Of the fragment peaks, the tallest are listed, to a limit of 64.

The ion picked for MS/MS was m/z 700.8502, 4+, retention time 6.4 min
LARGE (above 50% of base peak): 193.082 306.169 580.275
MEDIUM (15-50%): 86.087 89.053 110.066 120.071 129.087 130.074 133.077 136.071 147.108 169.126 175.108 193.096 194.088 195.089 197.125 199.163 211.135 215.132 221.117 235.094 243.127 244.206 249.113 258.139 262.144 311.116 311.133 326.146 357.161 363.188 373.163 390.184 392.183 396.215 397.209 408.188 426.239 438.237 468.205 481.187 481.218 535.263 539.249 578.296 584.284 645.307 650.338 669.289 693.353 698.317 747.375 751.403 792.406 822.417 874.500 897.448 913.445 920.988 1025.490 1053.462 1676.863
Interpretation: [+57.0215]-YISANHAVLVAPVLELFSHEYNEK
Assignment confidence: 0.35
Alternatives: other (0.65)
Explained peaks:
y_1: 147.108
a_1: 193.096
y_2-H2O: 258.139
a_2: 306.169
y_3-NH3: 373.163
y_3: 390.184
y_4-H2O: 535.263
b_16(2+): 874.500
b_8: 913.445
y_8: 1053.462

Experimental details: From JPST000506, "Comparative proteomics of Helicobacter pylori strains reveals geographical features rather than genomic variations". Sample details: organism: Helicobacter pylori. The sample was digested using trypsin.